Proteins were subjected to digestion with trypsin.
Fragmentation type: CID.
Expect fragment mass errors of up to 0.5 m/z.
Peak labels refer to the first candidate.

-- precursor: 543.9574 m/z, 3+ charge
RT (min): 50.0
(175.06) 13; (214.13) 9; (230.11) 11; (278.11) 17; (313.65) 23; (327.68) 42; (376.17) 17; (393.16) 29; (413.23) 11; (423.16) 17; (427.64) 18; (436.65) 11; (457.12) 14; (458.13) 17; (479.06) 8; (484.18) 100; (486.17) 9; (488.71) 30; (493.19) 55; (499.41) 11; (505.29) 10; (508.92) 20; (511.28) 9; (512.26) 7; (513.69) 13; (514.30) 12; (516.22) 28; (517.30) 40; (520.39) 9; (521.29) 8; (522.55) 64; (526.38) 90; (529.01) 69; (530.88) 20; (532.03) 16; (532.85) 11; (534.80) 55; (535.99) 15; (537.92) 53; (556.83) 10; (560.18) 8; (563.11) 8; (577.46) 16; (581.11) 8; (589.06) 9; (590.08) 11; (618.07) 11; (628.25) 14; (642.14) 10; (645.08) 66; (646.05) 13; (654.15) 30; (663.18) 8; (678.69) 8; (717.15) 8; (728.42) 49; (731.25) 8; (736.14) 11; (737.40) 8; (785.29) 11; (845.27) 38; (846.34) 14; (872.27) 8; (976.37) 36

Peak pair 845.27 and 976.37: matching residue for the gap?
The match is methionine (M): gap 131.10, residue mass 131.04.

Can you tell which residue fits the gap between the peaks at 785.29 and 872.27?
The residue mass of serine (S) is 87.03, which matches the gap of 86.98.

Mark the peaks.
y1 = 175.06, b4²⁺ = 327.68, y7²⁺ = 423.16, b6-H2O²⁺ = 427.64, b6²⁺ = 436.65, b2 = 458.13, b7-H2O²⁺ = 484.18, y8²⁺ = 488.71, b7²⁺ = 493.19, y4 = 517.30, y5-NH3 = 628.25, y5 = 645.08, y5+i = 646.05, b4 = 654.15, b10²⁺ = 678.69, b11²⁺ = 728.42, b5 = 785.29, y7 = 845.27, y7+i = 846.34, b6 = 872.27, y8 = 976.37

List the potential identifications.
[TMT6plex]-NNPVMSLQDQVR - 99%